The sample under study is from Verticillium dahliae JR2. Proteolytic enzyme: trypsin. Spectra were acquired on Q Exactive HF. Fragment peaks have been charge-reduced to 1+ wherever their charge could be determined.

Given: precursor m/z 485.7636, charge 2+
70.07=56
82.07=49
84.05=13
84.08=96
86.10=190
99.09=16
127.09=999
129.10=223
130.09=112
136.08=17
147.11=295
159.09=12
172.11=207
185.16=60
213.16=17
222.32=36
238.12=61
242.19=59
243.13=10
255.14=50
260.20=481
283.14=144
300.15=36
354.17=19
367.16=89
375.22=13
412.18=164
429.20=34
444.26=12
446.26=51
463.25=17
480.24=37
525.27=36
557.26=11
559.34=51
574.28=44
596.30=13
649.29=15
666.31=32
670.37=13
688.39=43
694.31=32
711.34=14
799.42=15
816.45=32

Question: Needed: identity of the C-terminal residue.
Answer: Lysine, written K.

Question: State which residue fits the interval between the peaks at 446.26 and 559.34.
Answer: The gap equals 113.08 and corresponds to leucine or isoleucine (L/I), which has a residue mass of 113.08.

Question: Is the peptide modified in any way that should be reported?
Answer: Yes, namely carbamidomethylation on the N-terminus.

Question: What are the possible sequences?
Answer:
1. (cam)-PQEIADIK (confidence 85%)

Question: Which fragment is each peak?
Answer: immonium P at 70.07, immonium E-H2O at 84.05, immonium K-NH3 at 84.08, immonium L/I at 86.10, a1+ at 127.09, y1-H2O+ at 129.10, y1-NH3+ at 130.09, y1+ at 147.11, y2-H2O+ at 242.19, internal EI at 243.13, a2+ at 255.14, y2+ at 260.20, b2+ at 283.14, internal IAD at 300.15, y3+ at 375.22, b3+ at 412.18, internal EIAD at 429.20, y4+ at 446.26, b4+ at 525.27, y5+ at 559.34, b5+ at 596.30, y6-H2O+ at 670.37, y6+ at 688.39, b6-NH3+ at 694.31, y7-NH3+ at 799.42, y7+ at 816.45

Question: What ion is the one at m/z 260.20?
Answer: What appears at m/z 260.20 is y2+, namely the last 2 residues (IK), charge 1+.

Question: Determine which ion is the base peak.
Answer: It is a1+ at m/z 127.09: the first residue (P), charge 1+, minus CO.

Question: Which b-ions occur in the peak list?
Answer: b2, b3, b4 and b5.

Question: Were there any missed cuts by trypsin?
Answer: None were missed.